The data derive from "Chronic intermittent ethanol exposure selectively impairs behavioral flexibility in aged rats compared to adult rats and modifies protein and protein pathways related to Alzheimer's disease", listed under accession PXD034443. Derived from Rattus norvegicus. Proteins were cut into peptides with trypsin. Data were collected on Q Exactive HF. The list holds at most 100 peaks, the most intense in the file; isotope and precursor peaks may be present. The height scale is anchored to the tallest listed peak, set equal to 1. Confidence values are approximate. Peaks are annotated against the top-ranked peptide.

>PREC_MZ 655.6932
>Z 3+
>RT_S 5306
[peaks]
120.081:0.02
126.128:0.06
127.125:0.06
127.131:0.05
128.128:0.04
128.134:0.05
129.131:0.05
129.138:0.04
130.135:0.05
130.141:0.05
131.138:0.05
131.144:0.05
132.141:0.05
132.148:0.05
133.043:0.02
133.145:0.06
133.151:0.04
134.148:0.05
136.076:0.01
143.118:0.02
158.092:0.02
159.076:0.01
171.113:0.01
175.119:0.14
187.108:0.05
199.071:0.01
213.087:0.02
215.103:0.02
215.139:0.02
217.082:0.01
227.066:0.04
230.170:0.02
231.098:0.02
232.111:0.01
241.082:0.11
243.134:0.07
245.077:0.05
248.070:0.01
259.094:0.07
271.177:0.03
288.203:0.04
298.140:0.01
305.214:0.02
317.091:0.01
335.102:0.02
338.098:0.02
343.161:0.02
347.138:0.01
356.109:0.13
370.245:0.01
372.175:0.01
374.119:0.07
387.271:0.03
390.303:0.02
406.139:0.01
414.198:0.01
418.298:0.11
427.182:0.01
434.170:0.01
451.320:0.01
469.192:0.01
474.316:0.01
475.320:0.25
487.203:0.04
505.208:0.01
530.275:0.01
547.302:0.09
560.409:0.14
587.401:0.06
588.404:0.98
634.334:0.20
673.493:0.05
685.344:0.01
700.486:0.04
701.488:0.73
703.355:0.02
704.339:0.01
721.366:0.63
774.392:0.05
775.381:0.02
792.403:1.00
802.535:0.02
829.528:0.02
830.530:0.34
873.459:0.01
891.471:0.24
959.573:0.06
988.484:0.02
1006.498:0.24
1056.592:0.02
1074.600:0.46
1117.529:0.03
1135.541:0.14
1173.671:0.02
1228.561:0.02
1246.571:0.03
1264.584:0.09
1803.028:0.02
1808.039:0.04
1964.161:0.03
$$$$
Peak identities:
  126.13 reporter
  127.13 reporter
  127.13 reporter
  128.13 reporter
  128.13 reporter
  129.13 reporter
  129.14 reporter
  130.14 reporter
  130.14 reporter
  131.14 reporter
  131.14 reporter
  132.14 reporter
  132.15 reporter
  133.04 C(cam) immonium
  133.15 reporter
  133.15 reporter
  134.15 reporter
  143.12 internal GL-CO
  158.09 y1-NH3+
  159.08 internal AS
  171.11 internal GL
  175.12 y1+
  187.11 internal DV-CO
  215.10 internal DV
  215.14 internal IE-CO
  217.08 internal ED-CO
  227.07 internal ED-H2O
  231.10 internal EE-CO
  241.08 internal EE-H2O
  243.13 internal IE
  245.08 internal ED
  248.07 internal SC[+57.0215]
  259.09 internal EE
  271.18 y2-NH3+
  288.20 y2+
  305.21 whole tag
  317.09 internal SSC[+57.0215]-H2O
  335.10 internal SSC[+57.0215]
  347.14 internal SC[+57.0215]V
  356.11 internal EED-H2O
  370.25 y3-NH3+
  372.18 internal IEE
  374.12 internal EED
  387.27 y3+
  390.30 a1+
  406.14 internal ASSC[+57.0215]
  418.30 b1+
  434.17 internal SSC[+57.0215]V
  475.32 b2+
  487.20 internal IEED
  530.28 y4-NH3+
  547.30 y4+
  560.41 a3+
  588.40 b3+
  634.33 y5+
  673.49 a4+
  701.49 b4+
  703.36 y6-H2O+
  704.34 y6-NH3+
  721.37 y6+
  774.39 y14++
  775.38 y7-NH3+
  792.40 y7+
  802.54 a5+
  830.53 b5+
  873.46 y8-H2O+
  891.47 y8+
  959.57 b6+
  988.48 y9-H2O+
  1006.50 y9+
  1056.59 b7-H2O+
  1074.60 b7+
  1117.53 y10-H2O+
  1135.54 y10+
  1173.67 b8+
  1246.57 y11-H2O+
  1264.58 y11+
Top candidate: [+304.2071]-LGLIEEDVASSC[+57.0215]VLR (confidence 99%)
Molecular formula: C78[13C]7H146N20[15N]2O28S
Theoretical neutral mass: 1964.0573 Da
Matched intensity: 95%